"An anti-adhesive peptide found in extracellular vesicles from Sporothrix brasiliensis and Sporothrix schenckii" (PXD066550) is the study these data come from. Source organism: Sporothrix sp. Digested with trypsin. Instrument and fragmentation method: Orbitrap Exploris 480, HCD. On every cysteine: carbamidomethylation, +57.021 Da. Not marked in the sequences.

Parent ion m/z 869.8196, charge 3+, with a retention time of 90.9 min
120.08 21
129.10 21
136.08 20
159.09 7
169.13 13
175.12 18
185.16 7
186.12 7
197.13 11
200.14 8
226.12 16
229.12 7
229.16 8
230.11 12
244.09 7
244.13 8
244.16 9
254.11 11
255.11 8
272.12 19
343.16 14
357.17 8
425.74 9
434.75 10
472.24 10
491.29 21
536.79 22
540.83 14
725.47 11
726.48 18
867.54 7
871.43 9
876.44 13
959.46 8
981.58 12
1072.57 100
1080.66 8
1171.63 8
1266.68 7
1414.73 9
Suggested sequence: (carb)-ASAGKPVTLLVLDQVPVSEDEKLR
Posterior probability: 40%
Neutral mass: 2606.437 Da
Peaks accounted for: y9 at 1072.57, y9 2+ at 536.79, b10 2+ at 491.29, y1 at 175.12, b11 2+ at 540.83, DQV internal at 343.16, y7 at 876.44, PV-CO internal at 169.13, b10 at 981.58, PV internal at 197.13, b9 2+ at 434.75, y12 at 1414.73, b9-H2O 2+ at 425.74, y10 at 1171.63, b11 at 1080.66, LDQ internal at 357.17, y3-NH3 2+ at 200.14, LD internal at 229.12, DQ internal at 244.09, GK internal at 186.12